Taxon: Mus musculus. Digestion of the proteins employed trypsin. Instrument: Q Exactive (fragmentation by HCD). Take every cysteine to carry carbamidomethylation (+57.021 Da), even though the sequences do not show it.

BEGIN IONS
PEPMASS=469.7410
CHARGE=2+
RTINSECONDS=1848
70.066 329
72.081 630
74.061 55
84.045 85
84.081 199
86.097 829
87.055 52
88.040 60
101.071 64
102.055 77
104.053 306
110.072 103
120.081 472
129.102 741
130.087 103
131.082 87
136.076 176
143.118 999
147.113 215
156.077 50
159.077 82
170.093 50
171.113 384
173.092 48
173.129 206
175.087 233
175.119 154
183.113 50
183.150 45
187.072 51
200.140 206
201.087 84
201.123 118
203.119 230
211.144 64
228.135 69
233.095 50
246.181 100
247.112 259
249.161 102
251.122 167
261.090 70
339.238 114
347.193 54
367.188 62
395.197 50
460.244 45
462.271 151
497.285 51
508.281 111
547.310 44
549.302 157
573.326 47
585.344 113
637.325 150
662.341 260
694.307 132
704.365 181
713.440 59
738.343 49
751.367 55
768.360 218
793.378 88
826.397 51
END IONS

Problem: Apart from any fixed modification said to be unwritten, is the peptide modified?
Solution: Yes. To be listed: oxidation on M6.

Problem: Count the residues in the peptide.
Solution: 8 amino acid residues.

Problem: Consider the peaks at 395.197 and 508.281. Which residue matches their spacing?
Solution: The spacing of 113.084 matches leucine or isoleucine (L/I), whose residue mass is 113.084.

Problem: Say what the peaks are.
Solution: 147.113 -> y1, 395.197 -> y3, 508.281 -> y4, 637.325 -> y5, 768.360 -> y6, 171.113 -> b2, 129.102 -> y1-H2O, 130.087 -> y1-NH3, 573.326 -> y5-CH4SO, 704.365 -> y6-CH4SO, 143.118 -> a2, 72.081 -> imm(V), 74.061 -> imm(T), 84.045 -> imm(E-H2O), 84.081 -> imm(K-NH3), 86.097 -> imm(L/I), 102.055 -> imm(E), 104.053 -> imm(M)

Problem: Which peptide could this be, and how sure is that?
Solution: AVMEIM[Oxidation]TK
Assignment confidence: 99%
Could also be: -

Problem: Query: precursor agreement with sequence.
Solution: By calculation the m/z is 469.7379, which means an error of +6.6 ppm.